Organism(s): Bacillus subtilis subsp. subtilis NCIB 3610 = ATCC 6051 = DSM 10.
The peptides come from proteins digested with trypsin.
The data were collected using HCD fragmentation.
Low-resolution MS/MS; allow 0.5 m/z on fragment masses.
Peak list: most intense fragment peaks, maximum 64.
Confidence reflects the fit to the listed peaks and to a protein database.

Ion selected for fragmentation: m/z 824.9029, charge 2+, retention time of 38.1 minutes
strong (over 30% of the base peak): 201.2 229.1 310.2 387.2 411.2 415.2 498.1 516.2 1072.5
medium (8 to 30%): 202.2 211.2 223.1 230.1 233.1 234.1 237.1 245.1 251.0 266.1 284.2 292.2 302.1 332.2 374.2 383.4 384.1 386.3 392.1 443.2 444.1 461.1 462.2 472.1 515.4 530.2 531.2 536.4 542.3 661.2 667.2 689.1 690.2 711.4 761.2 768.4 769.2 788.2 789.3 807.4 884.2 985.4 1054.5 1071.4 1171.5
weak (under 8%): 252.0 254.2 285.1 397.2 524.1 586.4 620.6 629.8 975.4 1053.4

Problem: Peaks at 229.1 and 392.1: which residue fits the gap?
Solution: The step is 163.0; tyrosine (Y) has residue mass 163.1 and matches it.

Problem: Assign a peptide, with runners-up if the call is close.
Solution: EVYSVSTDTHFVHK
Match confidence: very high

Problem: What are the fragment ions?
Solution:
  201.2 a2
  211.2 b2-H2O
  229.1 b2
  266.1 y2-H2O
  284.2 y2
  374.2 b3-H2O
  383.4 y3
  392.1 b3
  461.1 b4-H2O
  530.2 y4
  536.4 y9++
  629.8 y11++
  667.2 y5
  768.4 y6
  1053.4 y9-H2O
  1054.5 y9-NH3
  1071.4 y9

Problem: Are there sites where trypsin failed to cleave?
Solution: None were missed.

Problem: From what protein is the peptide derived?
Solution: Alkyl hydroperoxide reductase C (ahpC, P80239), residues 67 to 80.